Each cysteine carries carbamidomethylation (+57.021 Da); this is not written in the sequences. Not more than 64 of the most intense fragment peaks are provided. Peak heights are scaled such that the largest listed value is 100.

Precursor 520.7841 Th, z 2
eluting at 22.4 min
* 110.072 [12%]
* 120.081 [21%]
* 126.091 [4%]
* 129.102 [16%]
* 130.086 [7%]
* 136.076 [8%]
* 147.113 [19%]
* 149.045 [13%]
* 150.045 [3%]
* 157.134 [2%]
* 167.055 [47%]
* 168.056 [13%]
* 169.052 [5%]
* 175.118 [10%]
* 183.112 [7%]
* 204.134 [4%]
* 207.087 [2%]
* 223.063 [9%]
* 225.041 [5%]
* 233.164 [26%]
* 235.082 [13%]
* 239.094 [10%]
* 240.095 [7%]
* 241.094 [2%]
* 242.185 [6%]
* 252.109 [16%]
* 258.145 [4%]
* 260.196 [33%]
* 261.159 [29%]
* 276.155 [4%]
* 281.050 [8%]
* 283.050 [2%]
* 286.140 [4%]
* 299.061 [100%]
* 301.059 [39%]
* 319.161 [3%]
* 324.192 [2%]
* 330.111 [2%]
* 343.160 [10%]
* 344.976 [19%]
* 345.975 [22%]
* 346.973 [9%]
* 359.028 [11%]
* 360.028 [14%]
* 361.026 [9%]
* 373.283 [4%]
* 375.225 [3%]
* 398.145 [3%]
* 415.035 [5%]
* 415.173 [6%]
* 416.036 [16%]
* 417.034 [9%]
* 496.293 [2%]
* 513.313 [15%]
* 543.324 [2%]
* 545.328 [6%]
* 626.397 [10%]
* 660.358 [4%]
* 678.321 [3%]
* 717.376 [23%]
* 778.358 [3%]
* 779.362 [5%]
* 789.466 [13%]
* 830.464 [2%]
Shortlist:
  NHYLPGLAR [fairly confident, 90%]
Chemical formula: C47H73N15O12 | Theoretical neutral mass: 1039.5563 Da | Backbone bonds with an ion: 4 of 8 | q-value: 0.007 | Measured neutral mass: 1039.554 Da | Order not shown by the fragments: N1-H2, P5-A8
Assigned peaks: 252.109 is b2 | 513.313 is y5 | 789.466 is y7 | 235.082 is b2-NH3 | 110.072 is immonium H | 175.118 is y1 | 626.397 is y6 | 136.076 is immonium Y | 415.173 is b3 | 398.145 is b3-NH3 | 496.293 is y5-NH3

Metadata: Enzymatic digestion was performed using trypsin. MS instrument: Q Exactive | fragmentation: HCD.